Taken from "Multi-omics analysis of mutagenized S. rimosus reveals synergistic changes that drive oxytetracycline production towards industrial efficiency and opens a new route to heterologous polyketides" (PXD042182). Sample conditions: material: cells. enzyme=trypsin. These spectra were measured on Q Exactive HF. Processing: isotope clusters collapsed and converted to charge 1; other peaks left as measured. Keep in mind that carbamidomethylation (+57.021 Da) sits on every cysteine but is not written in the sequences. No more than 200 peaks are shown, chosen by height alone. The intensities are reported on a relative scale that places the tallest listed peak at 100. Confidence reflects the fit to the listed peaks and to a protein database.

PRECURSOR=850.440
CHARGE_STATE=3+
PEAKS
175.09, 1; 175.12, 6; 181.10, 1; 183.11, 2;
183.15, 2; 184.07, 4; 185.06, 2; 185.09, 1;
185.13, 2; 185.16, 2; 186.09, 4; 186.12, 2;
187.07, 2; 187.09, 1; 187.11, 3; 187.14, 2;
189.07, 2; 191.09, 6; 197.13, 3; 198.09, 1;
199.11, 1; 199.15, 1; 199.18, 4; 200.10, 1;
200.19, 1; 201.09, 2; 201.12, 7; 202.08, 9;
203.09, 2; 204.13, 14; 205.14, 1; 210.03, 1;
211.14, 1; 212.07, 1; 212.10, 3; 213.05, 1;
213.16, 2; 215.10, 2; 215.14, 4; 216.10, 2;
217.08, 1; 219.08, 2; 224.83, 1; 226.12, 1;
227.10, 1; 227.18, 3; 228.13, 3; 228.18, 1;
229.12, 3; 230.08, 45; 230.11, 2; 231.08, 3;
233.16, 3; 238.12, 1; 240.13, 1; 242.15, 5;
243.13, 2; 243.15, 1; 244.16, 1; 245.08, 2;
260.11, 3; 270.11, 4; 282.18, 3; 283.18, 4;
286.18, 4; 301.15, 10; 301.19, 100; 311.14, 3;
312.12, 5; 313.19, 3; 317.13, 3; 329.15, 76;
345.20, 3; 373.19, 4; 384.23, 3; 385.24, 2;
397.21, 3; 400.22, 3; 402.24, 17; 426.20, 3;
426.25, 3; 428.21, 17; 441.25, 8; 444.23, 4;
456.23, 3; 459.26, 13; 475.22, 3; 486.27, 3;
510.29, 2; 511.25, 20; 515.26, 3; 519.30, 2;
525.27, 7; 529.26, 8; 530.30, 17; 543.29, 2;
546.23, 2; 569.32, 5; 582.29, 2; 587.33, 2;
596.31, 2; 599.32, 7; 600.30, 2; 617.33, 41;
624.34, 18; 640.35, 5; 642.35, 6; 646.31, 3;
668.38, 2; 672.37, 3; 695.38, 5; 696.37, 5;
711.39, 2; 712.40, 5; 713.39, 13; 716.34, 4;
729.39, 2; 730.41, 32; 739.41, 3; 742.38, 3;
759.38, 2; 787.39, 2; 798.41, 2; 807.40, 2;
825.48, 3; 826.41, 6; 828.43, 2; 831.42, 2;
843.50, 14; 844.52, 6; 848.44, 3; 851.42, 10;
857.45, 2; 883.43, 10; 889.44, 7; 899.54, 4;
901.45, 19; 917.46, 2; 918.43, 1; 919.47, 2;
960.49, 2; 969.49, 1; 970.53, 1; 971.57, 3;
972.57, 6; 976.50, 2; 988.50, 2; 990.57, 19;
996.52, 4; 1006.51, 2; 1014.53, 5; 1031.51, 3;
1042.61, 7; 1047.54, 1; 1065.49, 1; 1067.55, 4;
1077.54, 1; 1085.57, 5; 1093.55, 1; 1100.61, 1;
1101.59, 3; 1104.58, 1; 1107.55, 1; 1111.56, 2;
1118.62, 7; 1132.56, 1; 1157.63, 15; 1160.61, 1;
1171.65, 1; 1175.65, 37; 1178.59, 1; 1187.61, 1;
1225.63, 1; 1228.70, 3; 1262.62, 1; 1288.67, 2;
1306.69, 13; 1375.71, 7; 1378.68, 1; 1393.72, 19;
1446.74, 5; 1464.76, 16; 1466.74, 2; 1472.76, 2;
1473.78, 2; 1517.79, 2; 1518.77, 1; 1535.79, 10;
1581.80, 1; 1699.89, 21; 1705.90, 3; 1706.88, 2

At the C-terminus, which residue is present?
That is lysine (K).

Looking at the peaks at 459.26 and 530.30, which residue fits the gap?
Delta = 71.04; match: alanine (A) (residue mass 71.04).

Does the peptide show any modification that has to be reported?
No, there is none to report.

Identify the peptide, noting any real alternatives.
NDVVTIAMGLAASMGQFLLSAGTPGK 0.99

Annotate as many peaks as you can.
175.09 (int(AM-CO)), 181.10 (int(TP-H2O)), 183.11 (int(VT-H2O)), 185.13 (int(IA)), 186.09 (int(GQ)), 186.12 (y2-H2O), 187.09 (int(GQ) isotope), 187.11 (y2-NH3), 187.14 (int(TI-CO)), 189.07 (int(MG)), 191.09 (int(SM-CO)), 197.13 (int(TI-H2O)), 198.09 (int(SAG-H2O)), 199.11 (int(TP)), 199.15 (int(VV)), 199.18 (int(LL-CO)), 200.19 (int(LL-CO) isotope), 201.12 (int(VT)), 202.08 (a2), 203.09 (int(AM)), 204.13 (y2), 205.14 (y2 isotope), 212.07 (b2-H2O), 212.10 (int(AAS-H2O)), 213.05 (b2-NH3), 215.10 (int(DV)), 215.14 (int(TI)), 216.10 (int(SAG)), 219.08 (int(SM)), 227.18 (int(LL)), 228.18 (int(LL) isotope), 230.08 (b2), 230.11 (int(AAS)), 231.08 (b2 isotope), 242.15 (int(GLA)), 243.15 (int(GLA) isotope), 260.11 (int(AMG)), 283.18 (y3-H2O), 286.18 (int(TIA)), 301.15 (a3), 301.19 (y3), 311.14 (b3-H2O), 312.12 (b3-NH3), 313.19 (int(GLAA)), 317.13 (int(MGQ)), 329.15 (b3), 373.19 (int(IAMG)), 384.23 (y4-H2O), 385.24 (int(VTIA)), 400.22 (a4), 402.24 (y4), 428.21 (b4), 441.25 (y5-H2O), 459.26 (y5), 511.25 (b5-H2O), 529.26 (b5), 530.30 (y6), 599.32 (y7-H2O), 600.30 (y7-NH3), 617.33 (y7), 624.34 (b6-H2O), 642.35 (b6), 695.38 (b7-H2O), 712.40 (y8-H2O), 713.39 (b7), 730.41 (y8), 825.48 (y9-H2O), 826.41 (b8-H2O), 843.50 (y9), 883.43 (b9-H2O), 901.45 (b9), 990.57 (y10), 996.52 (b10-H2O), 1014.53 (b10), 1085.57 (b11), 1100.61 (y11-H2O), 1101.59 (y11-NH3), 1118.62 (y11), 1157.63 (y12-H2O), 1175.65 (y12), 1225.63 (b13-H2O), 1288.67 (y13-H2O), 1306.69 (y13), 1375.71 (y14-H2O), 1393.72 (y14), 1446.74 (y15-H2O), 1464.76 (y15), 1517.79 (y16-H2O), 1535.79 (y16), 1705.90 (y18)

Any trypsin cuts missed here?
No missed sites.

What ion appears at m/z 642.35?
At m/z 642.35: b6, corresponding to the first 6 residues (NDVVTI), charge 1+.